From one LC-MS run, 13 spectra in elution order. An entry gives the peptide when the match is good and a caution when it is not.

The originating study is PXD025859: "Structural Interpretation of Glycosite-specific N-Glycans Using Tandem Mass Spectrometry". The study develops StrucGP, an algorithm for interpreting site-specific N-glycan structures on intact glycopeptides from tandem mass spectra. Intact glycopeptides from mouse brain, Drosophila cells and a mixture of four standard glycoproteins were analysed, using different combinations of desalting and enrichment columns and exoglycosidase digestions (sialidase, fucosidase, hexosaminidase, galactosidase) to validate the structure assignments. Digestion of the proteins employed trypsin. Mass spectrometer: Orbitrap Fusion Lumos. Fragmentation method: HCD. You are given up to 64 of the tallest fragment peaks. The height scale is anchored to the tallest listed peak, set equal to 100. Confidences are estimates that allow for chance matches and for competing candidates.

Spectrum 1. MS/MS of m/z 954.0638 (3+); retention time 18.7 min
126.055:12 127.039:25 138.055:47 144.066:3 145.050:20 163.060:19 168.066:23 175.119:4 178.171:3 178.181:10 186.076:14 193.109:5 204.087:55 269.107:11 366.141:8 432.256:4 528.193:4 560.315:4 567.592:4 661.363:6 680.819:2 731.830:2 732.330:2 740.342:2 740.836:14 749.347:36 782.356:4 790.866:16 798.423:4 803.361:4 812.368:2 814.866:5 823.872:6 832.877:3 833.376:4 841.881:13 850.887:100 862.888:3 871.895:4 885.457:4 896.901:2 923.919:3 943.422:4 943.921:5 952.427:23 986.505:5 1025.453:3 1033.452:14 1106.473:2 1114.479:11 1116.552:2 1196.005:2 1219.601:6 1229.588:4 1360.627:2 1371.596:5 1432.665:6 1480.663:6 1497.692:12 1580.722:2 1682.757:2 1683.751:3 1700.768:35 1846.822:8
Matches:
  HMN(HexNAc2Hex5Fuc1)ETSHTQGSLR (confidence 0.90)
Mods: an N-glycan of composition HexNAc2Hex5Fuc1 on N3 | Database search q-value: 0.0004 | Observed mass: 2859.170 Da
Ion assignments:
- oxonium HexNAc fragment, 138.055
- oxonium HexNAc fragment, 144.066
- oxonium HexNAc-2H2O, 168.066
- y1, 175.119
- oxonium HexNAc-H2O, 186.076
- oxonium HexNAc, 204.087
- b2, 269.107
- oxonium HexHexNAc, 366.141
- y4, 432.256
- oxonium Hex2HexNAc, 528.193
- y5, 560.315
- Y1+++, 567.592
- y6, 661.363
- y12++, 680.819
- Y0++, 749.347
- y7, 798.423
- Y1++, 850.887
- y8, 885.457
- Y1+Fuc++, 923.919
- Y2++, 952.427
- y9, 986.505
- Y2+Fuc++, 1025.453
- Y3++, 1033.452
- Y4++, 1114.479
- y11, 1229.588
- y12, 1360.627
- Y0, 1497.692
- Y1, 1700.768
- Y1+Fuc, 1846.822

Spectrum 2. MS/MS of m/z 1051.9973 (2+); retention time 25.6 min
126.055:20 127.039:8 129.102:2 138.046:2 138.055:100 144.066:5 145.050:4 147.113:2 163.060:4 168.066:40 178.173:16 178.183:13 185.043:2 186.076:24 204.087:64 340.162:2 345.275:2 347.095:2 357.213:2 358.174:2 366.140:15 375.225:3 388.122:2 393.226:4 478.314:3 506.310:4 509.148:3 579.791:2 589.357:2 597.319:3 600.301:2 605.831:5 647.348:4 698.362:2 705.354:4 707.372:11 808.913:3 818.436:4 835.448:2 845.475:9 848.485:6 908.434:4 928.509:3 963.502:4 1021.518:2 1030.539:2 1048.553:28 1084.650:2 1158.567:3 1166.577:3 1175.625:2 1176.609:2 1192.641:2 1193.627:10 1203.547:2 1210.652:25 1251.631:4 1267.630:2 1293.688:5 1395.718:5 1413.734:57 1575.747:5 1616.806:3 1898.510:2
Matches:
  VGVHINNTQTK carrying about 892 Da of N-glycan of unsettled composition (confidence 0.90)
Observed mass: 2101.980 Da
Ion assignments:
- a2, 129.102
- oxonium HexNAc fragment, 138.055
- oxonium HexNAc fragment, 144.066
- y1, 147.113
- oxonium HexNAc-2H2O, 168.066
- oxonium HexNAc-H2O, 186.076
- oxonium HexNAc, 204.087
- oxonium HexHexNAc, 366.140
- b4, 393.226
- a5, 478.314
- b5, 506.310
- Y0++, 605.831
- y6, 705.354
- Y1++, 707.372
- Y2++, 808.913
- y7, 818.436
- b8, 835.448
- b9, 963.502
- Y0, 1210.652
- Y1, 1413.734
- Y2, 1616.806

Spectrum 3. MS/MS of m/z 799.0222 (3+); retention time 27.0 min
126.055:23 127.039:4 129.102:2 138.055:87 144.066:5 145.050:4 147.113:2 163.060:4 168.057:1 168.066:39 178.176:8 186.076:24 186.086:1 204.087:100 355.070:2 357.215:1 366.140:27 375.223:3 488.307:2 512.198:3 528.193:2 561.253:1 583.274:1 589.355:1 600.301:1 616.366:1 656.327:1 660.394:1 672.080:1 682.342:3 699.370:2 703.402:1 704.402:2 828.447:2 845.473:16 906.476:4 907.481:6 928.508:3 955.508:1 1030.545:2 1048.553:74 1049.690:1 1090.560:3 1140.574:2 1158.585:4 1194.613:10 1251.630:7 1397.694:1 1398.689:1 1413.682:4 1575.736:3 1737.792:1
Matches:
  ANATIEVK plus an N-glycan near 1550 Da; its composition is open (confidence 0.90)
Observed mass: 2394.045 Da
Ion assignments:
- y1-H2O, 129.102
- oxonium HexNAc fragment, 138.055
- oxonium HexNAc fragment, 144.066
- y1, 147.113
- oxonium HexNAc-2H2O, 168.066
- oxonium HexNAc-H2O, 186.076
- b2, 186.086
- oxonium HexNAc, 204.087
- y3-H2O, 357.215
- oxonium HexHexNAc, 366.140
- y3, 375.223
- y4, 488.307
- oxonium HexHexNAcFuc, 512.198
- oxonium Hex2HexNAc, 528.193
- b6-NH3, 583.274
- y5, 589.355
- b6, 600.301
- y6, 660.394
- b7-NH3, 682.342
- b7, 699.370
- Y0, 845.473
- Y1, 1048.553
- Y1+Fuc, 1194.613
- Y2, 1251.630
- Y2+Fuc, 1397.694
- Y2+Fuc isotope, 1398.689
- Y3, 1413.682
- Y4, 1575.736
- Y5, 1737.792

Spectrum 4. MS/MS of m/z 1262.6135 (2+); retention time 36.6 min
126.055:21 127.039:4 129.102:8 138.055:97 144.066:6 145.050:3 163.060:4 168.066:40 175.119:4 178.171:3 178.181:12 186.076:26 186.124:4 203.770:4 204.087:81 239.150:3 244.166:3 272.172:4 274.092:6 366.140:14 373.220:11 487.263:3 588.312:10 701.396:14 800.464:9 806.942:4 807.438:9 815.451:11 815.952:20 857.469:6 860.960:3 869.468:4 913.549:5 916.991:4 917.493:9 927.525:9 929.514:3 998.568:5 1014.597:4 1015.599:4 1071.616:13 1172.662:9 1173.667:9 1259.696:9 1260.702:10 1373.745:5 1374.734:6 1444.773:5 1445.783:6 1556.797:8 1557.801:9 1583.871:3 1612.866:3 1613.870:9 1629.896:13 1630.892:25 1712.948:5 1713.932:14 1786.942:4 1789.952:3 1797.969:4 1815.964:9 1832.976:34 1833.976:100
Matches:
  GKANSTGTLVITNPTR with an N-glycan of about 892 Da, composition not settled, taking the precursor as the M+2 isotope peak (confidence 0.90)
Observed mass: 2523.212 Da
Ion assignments:
- oxonium HexNAc fragment, 138.055
- oxonium HexNAc fragment, 144.066
- oxonium HexNAc-2H2O, 168.066
- y1, 175.119
- oxonium HexNAc-H2O, 186.076
- b2, 186.124
- oxonium HexNAc, 204.087
- b3-H2O, 239.150
- oxonium HexHexNAc, 366.140
- y3, 373.220
- y4, 487.263
- y5, 588.312
- y6, 701.396
- y7, 800.464
- Y0++, 815.451
- Y0++ isotope, 815.952
- y8, 913.549
- Y1++, 916.991
- b10, 929.514
- y9, 1014.597
- y9 isotope, 1015.599
- y10, 1071.616
- y11, 1172.662
- y11 isotope, 1173.667
- y12, 1259.696
- y12 isotope, 1260.702
- y13, 1373.745
- y14, 1444.773
- y14 isotope, 1445.783
- Y0, 1629.896
- Y1, 1832.976

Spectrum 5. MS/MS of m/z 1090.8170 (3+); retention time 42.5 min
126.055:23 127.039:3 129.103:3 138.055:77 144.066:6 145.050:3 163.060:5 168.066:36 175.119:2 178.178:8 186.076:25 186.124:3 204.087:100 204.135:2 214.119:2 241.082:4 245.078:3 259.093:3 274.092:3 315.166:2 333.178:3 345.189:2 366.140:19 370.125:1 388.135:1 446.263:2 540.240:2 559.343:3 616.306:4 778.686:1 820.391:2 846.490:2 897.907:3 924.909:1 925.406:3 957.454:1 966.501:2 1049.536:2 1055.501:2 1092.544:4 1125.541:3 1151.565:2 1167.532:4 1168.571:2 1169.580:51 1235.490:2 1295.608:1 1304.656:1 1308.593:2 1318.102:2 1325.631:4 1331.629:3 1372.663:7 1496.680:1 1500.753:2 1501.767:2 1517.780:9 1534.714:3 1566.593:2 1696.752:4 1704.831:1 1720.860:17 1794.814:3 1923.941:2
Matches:
  NVETNNSTVLIEGK with an N-glycan of about 1753 Da, composition not settled (confidence 0.90)
Observed mass: 3269.429 Da
Ion assignments:
- y1-H2O, 129.103
- oxonium HexNAc fragment, 138.055
- oxonium HexNAc fragment, 144.066
- oxonium HexNAc-2H2O, 168.066
- oxonium HexNAc-H2O, 186.076
- a2, 186.124
- oxonium HexNAc, 204.087
- y2, 204.135
- b2, 214.119
- a3, 315.166
- y3, 333.178
- oxonium HexHexNAc, 366.140
- y4, 446.263
- b5-H2O, 540.240
- y5, 559.343
- y8, 846.490
- b10-NH3, 1055.501
- b11-NH3, 1168.571
- y12, 1304.656
- Y0, 1517.780
- Y1, 1720.860
- Y2, 1923.941

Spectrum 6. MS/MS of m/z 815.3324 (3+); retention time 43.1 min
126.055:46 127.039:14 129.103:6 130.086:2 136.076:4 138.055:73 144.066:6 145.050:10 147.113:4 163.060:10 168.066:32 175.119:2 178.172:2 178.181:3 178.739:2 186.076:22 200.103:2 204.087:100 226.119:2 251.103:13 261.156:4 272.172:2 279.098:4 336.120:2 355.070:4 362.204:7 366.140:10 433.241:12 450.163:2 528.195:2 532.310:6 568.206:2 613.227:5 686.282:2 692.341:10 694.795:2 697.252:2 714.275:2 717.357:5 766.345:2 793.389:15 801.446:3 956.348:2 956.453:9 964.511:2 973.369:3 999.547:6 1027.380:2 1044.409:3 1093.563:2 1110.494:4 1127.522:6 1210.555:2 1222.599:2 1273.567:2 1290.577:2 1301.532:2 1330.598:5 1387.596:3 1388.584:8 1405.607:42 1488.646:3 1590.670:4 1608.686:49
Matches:
  DYGN(HexNAc2Hex3Fuc1)YTC(cam)VATNK (confidence 0.90)
Mods: an N-glycan of composition HexNAc2Hex3Fuc1 on N4 and carbamidomethylation on C7 | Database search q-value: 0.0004 | Observed mass: 2442.975 Da
Ion assignments:
- y1-H2O, 129.103
- y1-NH3, 130.086
- Imm-Y, 136.076
- oxonium HexNAc fragment, 138.055
- oxonium HexNAc fragment, 144.066
- y1, 147.113
- oxonium HexNAc-2H2O, 168.066
- oxonium HexNAc-H2O, 186.076
- oxonium HexNAc, 204.087
- a2, 251.103
- y2, 261.156
- b2, 279.098
- b3, 336.120
- y3, 362.204
- oxonium HexHexNAc, 366.140
- y4, 433.241
- b4, 450.163
- oxonium Hex2HexNAc, 528.195
- y5, 532.310
- b5, 613.227
- a6, 686.282
- y6, 692.341
- b6-NH3, 697.252
- b6, 714.275
- y7, 793.389
- b8-NH3, 956.348
- y8, 956.453
- b8, 973.369
- b9-NH3, 1027.380
- b9, 1044.409
- y10-NH3, 1110.494
- y10, 1127.522
- y11, 1290.577
- Y0, 1405.607
- Y1, 1608.686

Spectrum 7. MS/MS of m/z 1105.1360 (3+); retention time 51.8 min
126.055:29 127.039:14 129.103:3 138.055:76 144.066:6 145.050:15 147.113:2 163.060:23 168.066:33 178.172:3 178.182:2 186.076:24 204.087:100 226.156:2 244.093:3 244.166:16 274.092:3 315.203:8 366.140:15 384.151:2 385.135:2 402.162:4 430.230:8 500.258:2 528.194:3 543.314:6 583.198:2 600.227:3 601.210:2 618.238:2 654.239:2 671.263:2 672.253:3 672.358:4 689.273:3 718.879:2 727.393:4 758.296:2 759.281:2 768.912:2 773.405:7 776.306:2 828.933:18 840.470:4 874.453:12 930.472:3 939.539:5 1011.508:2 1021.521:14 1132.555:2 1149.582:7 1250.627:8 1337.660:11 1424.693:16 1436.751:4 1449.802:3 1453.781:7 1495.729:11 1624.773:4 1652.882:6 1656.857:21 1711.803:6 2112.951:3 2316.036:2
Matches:
  GTNESEASSTQFTTEIDAPK plus an N-glycan near 1200 Da; its composition is open (confidence 0.90)
Observed mass: 3312.386 Da
Ion assignments:
- y1-H2O, 129.103
- oxonium HexNAc fragment, 138.055
- oxonium HexNAc fragment, 144.066
- y1, 147.113
- oxonium HexNAc-2H2O, 168.066
- oxonium HexNAc-H2O, 186.076
- oxonium HexNAc, 204.087
- y2-H2O, 226.156
- NE internal, 244.093
- y2, 244.166
- y3, 315.203
- oxonium HexHexNAc, 366.140
- b4-H2O, 384.151
- b4-NH3, 385.135
- b4, 402.162
- y4, 430.230
- oxonium Hex2HexNAc, 528.194
- y5, 543.314
- b6-H2O, 600.227
- b6-NH3, 601.210
- b6, 618.238
- b7-H2O, 671.263
- b7-NH3, 672.253
- y6, 672.358
- b7, 689.273
- b8-H2O, 758.296
- b8-NH3, 759.281
- y7, 773.405
- b8, 776.306
- y8, 874.453
- y9, 1021.521
- y10-NH3, 1132.555
- y10, 1149.582
- y11, 1250.627
- y12, 1337.660
- y13, 1424.693
- y14, 1495.729
- y15, 1624.773
- y16, 1711.803
- Y0, 2112.951
- Y1, 2316.036

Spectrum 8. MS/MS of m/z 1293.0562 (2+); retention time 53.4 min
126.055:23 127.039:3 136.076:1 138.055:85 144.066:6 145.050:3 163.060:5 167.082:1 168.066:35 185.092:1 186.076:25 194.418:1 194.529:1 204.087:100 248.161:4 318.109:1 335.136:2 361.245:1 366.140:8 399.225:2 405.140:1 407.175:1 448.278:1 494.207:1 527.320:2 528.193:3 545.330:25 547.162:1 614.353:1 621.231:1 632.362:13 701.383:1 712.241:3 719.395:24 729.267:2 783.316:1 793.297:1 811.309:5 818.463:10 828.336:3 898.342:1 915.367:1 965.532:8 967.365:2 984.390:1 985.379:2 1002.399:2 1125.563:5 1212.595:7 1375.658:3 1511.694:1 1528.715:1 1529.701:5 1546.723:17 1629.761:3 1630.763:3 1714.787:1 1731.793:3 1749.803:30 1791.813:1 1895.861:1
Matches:
  GN(HexNAc2Hex3Fuc1)YSC(cam)FVSSPSITK (confidence 0.90)
Mods: an N-glycan of composition HexNAc2Hex3Fuc1 on N2 and carbamidomethylation on C5 | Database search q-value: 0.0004 | Observed mass: 2584.098 Da
Ion assignments:
- Imm-Y, 136.076
- oxonium HexNAc fragment, 138.055
- oxonium HexNAc fragment, 144.066
- SP-H2O internal, 167.082
- oxonium HexNAc-2H2O, 168.066
- SP internal, 185.092
- oxonium HexNAc-H2O, 186.076
- oxonium HexNAc, 204.087
- y2, 248.161
- b3-NH3, 318.109
- b3, 335.136
- y3, 361.245
- oxonium HexHexNAc, 366.140
- PSIT internal, 399.225
- b4-NH3, 405.140
- C(cam)FV internal, 407.175
- y4, 448.278
- SC(cam)FV internal, 494.207
- y5-H2O, 527.320
- oxonium Hex2HexNAc, 528.193
- y5, 545.330
- y6-H2O, 614.353
- y6, 632.362
- y7-H2O, 701.383
- b6-NH3, 712.241
- y7, 719.395
- b6, 729.267
- b7-NH3, 811.309
- y8, 818.463
- b7, 828.336
- b8-NH3, 898.342
- b8, 915.367
- y9, 965.532
- b9-H2O, 984.390
- b9-NH3, 985.379
- b9, 1002.399
- y10, 1125.563
- y11, 1212.595
- y12, 1375.658
- Y0, 1546.723
- Y1, 1749.803
- Y1+Fuc, 1895.861

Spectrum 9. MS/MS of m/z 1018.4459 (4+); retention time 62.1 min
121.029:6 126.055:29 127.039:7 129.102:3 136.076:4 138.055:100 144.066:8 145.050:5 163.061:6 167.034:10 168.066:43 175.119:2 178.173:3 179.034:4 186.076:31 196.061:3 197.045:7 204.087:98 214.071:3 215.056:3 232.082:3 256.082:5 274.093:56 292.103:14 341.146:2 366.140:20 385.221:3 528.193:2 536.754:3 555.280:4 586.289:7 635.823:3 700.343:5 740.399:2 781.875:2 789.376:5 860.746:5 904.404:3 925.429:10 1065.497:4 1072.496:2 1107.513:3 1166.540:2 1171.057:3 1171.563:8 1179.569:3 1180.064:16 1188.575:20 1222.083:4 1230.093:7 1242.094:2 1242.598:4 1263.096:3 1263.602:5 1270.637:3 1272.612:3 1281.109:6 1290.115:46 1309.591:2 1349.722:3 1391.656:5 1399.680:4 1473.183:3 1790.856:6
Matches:
  HNFRPGTDFVVEYIDSN(HexNAc3Hex4Fuc1NeuAc1)HTK (confidence 0.90)
Mods: an N-glycan of composition HexNAc3Hex4Fuc1NeuAc1 on N17 | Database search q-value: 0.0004 | Observed mass: 4069.754 Da
Ion assignments:
- y1-H2O, 129.102
- Imm-Y, 136.076
- oxonium HexNAc fragment, 138.055
- oxonium HexNAc fragment, 144.066
- oxonium HexNAc-2H2O, 168.066
- oxonium HexNAc-H2O, 186.076
- oxonium HexNAc, 204.087
- oxonium NeuAc-H2O, 274.093
- oxonium NeuAc, 292.103
- oxonium HexHexNAc, 366.140
- y3, 385.221
- oxonium Hex2HexNAc, 528.193
- b9++, 536.754
- b4, 555.280
- b11++, 635.823
- b12++, 700.343
- b13++, 781.875
- b8, 925.429
- b9, 1072.496
- b10, 1171.563
- b11, 1270.637
- Y1++, 1290.115
- Y2++, 1391.656
- b12, 1399.680
- b15, 1790.856

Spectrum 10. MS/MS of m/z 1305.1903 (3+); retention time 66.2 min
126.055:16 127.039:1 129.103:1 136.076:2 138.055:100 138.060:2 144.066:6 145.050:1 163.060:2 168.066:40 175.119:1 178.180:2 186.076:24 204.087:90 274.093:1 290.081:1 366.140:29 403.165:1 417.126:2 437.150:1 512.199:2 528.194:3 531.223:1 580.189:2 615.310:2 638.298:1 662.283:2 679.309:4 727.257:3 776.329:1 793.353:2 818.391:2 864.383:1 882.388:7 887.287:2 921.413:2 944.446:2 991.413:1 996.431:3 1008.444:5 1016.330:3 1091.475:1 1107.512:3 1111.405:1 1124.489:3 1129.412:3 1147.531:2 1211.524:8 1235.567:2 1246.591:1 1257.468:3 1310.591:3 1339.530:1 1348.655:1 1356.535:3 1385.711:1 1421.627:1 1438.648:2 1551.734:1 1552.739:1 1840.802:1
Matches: no peptide assigned
Observed mass: 3912.549 Da

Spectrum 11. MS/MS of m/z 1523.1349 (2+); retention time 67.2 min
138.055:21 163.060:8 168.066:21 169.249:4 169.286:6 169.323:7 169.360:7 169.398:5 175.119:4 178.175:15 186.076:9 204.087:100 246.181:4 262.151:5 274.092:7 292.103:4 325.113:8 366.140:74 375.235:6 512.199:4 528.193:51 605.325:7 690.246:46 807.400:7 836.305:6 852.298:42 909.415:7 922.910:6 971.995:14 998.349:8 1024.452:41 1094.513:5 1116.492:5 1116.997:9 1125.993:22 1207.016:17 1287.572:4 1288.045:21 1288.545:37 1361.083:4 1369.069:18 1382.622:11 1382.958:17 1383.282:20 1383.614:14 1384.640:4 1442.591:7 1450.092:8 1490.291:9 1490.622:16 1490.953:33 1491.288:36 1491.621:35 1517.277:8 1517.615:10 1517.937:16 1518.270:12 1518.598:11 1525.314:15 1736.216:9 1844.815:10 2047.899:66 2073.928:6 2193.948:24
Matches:
  DAMVGNYTC(cam)EVTELSR, glycosylated (about 1200 Da of glycan, composition uncertain) (confidence 0.90)
Observed mass: 3044.255 Da
Ion assignments:
- oxonium HexNAc fragment, 138.055
- oxonium HexNAc-2H2O, 168.066
- y1, 175.119
- oxonium HexNAc-H2O, 186.076
- oxonium HexNAc, 204.087
- y2, 262.151
- oxonium HexHexNAc, 366.140
- y3, 375.235
- oxonium HexHexNAcFuc, 512.199
- oxonium Hex2HexNAc, 528.193
- y5, 605.325
- Y0++, 922.910
- Y1++, 1024.452
- y9, 1094.513
- Y2++, 1125.993
- Y3++, 1207.016
- Y4++, 1288.045
- Y4++ isotope, 1288.545
- Y5++, 1369.069
- Y0, 1844.815
- Y1, 2047.899
- Y1+Fuc, 2193.948

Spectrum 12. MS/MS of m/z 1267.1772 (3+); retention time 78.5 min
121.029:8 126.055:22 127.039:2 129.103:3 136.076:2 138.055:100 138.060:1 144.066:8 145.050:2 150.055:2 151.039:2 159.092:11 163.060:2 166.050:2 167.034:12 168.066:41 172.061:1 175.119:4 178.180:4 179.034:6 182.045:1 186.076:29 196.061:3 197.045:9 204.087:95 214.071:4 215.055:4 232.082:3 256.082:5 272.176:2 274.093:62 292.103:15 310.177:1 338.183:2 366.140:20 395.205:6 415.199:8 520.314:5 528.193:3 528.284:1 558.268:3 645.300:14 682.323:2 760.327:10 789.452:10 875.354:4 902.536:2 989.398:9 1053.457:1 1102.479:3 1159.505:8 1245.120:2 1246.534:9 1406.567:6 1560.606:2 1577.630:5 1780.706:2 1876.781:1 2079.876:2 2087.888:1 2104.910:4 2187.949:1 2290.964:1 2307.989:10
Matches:
  LDWLGN(HexNAc3Hex4Fuc1NeuAc1)C(cam)SGLNDDSYGYR (confidence 0.90)
Mods: an N-glycan of composition HexNAc3Hex4Fuc1NeuAc1 on N6 and carbamidomethylation on C7 | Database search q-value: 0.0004 | Observed mass: 3798.510 Da
Ion assignments:
- Imm-Y, 136.076
- oxonium HexNAc fragment, 138.055
- oxonium HexNAc fragment, 144.066
- Imm-W, 159.092
- oxonium HexNAc-2H2O, 168.066
- y1, 175.119
- oxonium HexNAc-H2O, 186.076
- oxonium HexNAc, 204.087
- oxonium NeuAc-H2O, 274.093
- oxonium NeuAc, 292.103
- y2, 338.183
- oxonium HexHexNAc, 366.140
- y3, 395.205
- b3, 415.199
- oxonium Hex2HexNAc, 528.193
- b4, 528.284
- y4, 558.268
- y5, 645.300
- b6-NH3, 682.323
- y6, 760.327
- y7, 875.354
- y8, 989.398
- y9, 1102.479
- y10, 1159.505
- y11, 1246.534
- y12, 1406.567
- y14-NH3, 1560.606
- y14, 1577.630
- y16, 1876.781
- Y0, 2104.910
- Y1, 2307.989

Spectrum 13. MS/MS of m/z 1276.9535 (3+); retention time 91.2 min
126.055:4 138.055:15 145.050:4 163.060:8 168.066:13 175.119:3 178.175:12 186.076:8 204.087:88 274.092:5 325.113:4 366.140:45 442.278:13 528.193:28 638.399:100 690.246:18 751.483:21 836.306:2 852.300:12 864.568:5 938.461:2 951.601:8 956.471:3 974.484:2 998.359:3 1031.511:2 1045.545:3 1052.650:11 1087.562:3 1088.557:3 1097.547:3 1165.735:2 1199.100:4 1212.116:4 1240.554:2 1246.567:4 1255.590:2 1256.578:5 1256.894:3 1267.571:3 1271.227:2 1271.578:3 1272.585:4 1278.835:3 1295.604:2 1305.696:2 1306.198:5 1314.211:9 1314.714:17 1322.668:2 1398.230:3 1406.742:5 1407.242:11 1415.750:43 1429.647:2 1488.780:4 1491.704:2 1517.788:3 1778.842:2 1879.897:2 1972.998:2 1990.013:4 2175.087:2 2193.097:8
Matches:
  SVSVAAGDSTVLNC(cam)TLTSLLPVGPIR with an N-glycan of about 1200 Da, composition not settled, taking the precursor as the M+1 isotope peak (confidence 0.90)
Observed mass: 3827.839 Da
Ion assignments:
- oxonium HexNAc fragment, 138.055
- oxonium HexNAc-2H2O, 168.066
- y1, 175.119
- oxonium HexNAc-H2O, 186.076
- oxonium HexNAc, 204.087
- oxonium HexHexNAc, 366.140
- y4, 442.278
- oxonium Hex2HexNAc, 528.193
- y6, 638.399
- y7, 751.483
- y8, 864.568
- y9, 951.601
- b11-H2O, 956.471
- b11, 974.484
- y10, 1052.650
- b12, 1087.562
- b12 isotope, 1088.557
- y11, 1165.735
- Y0++, 1314.211
- Y0++ isotope, 1314.714
- Y1++, 1415.750
- Y1+Fuc++, 1488.780
- b20-NH3, 1972.998
- b20, 1990.013